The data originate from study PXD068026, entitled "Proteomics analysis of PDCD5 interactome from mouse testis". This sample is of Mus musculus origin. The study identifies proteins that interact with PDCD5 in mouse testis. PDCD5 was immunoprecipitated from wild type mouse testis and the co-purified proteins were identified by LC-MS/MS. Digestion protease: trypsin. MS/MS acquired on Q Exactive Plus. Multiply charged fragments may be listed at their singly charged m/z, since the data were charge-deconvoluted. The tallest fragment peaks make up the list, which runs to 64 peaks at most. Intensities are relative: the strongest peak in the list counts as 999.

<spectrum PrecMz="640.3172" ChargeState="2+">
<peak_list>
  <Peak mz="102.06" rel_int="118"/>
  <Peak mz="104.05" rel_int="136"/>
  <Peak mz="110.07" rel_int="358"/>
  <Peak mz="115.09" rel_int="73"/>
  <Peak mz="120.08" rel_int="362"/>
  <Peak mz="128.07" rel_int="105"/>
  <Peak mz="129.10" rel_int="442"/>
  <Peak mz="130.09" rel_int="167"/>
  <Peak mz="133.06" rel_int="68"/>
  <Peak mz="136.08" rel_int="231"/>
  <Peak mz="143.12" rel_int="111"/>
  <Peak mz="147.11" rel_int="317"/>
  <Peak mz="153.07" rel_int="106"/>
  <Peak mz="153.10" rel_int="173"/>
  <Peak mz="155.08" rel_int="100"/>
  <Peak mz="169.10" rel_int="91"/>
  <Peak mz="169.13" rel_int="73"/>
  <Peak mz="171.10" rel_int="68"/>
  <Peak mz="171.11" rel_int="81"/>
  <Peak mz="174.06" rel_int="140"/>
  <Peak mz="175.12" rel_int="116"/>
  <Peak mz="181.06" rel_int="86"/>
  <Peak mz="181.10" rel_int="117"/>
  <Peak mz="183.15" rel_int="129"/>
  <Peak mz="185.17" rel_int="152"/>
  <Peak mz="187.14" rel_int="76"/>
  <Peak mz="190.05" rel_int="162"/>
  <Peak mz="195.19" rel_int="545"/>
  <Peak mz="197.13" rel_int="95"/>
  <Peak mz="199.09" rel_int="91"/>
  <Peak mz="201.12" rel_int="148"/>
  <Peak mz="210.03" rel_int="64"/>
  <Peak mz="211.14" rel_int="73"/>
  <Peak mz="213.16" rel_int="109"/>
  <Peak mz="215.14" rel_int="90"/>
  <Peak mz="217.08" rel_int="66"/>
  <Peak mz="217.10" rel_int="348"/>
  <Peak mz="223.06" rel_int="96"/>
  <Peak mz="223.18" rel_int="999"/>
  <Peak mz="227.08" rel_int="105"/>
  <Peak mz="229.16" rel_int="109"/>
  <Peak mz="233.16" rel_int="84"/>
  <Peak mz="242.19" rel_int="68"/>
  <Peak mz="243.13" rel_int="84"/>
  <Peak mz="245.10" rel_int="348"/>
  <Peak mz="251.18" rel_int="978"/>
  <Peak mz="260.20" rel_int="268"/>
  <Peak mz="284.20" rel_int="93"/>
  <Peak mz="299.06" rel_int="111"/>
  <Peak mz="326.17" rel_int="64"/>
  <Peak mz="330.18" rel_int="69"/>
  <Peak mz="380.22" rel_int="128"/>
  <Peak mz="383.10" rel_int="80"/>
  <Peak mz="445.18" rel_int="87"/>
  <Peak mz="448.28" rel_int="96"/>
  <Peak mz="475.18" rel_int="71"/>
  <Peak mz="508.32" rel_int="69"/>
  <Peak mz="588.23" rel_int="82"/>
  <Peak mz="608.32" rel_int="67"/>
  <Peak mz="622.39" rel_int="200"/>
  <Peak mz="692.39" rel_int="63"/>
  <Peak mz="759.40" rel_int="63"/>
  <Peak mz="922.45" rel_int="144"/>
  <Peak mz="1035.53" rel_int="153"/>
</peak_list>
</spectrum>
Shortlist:
1) [Delta:H(2)C(2)]-M[Oxidation]ALDDMISTLK (90%)
PTMs: an acetaldehyde adduct on the N-terminus and oxidation on M1
Calculated mass: 1278.6200 Da
Precursor error: -0.1 ppm
Matched intensity: 30%
Bond coverage: 7 of 10
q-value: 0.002
Protein's organism: Mus musculus
Neutral mass: 1278.620 Da
Order not fixed by the main ion series: M6-I7, S8-T9
Matched peaks:
  104.05 M immonium
  129.10 y1-H2O
  130.09 y1-NH3
  147.11 y1
  174.06 b1
  181.10 b2-CH4SO
  217.10 a2
  227.08 b2-H2O
  242.19 y2-H2O
  245.10 b2
  260.20 y2
  330.18 a3
  448.28 y4
  588.23 b5
  608.32 p-CH4SO^2
  692.39 y6
  922.45 y8
  1035.53 y9